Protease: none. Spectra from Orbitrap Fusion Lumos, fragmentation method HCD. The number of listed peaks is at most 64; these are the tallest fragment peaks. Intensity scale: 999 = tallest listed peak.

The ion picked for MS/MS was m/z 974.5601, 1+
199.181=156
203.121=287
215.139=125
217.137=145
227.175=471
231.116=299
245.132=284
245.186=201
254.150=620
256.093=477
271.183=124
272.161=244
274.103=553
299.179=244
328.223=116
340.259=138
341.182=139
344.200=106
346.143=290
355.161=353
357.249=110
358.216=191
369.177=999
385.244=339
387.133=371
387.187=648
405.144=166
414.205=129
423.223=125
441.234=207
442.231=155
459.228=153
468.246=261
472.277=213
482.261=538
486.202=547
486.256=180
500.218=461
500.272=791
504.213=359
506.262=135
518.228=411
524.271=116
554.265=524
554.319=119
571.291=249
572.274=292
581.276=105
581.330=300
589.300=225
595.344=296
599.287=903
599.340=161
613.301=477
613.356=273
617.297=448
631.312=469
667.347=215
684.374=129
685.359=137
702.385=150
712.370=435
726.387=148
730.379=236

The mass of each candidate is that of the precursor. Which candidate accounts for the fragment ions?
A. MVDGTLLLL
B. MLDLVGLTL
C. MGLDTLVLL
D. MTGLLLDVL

It is A, MVDGTLLLL. The b and y ion matches total 6 for A, 1 for B, 4 for C and 0 for D.

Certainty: 98%
Ions assigned:
- a2, 203.121
- y2-H2O, 227.175
- b2, 231.116
- y2, 245.186
- GTL-H2O internal, 254.150
- DGT-H2O internal, 256.093
- GTL internal, 272.161
- DGT internal, 274.103
- TLL internal, 328.223
- y3-H2O, 340.259
- b3, 346.143
- GTLL internal, 385.244
- DGTL internal, 387.187
- b5-H2O, 486.202
- b5, 504.213
- a6, 589.300
- b6-H2O, 599.287
- b6, 617.297
- a7, 702.385
- b7-H2O, 712.370
- b7, 730.379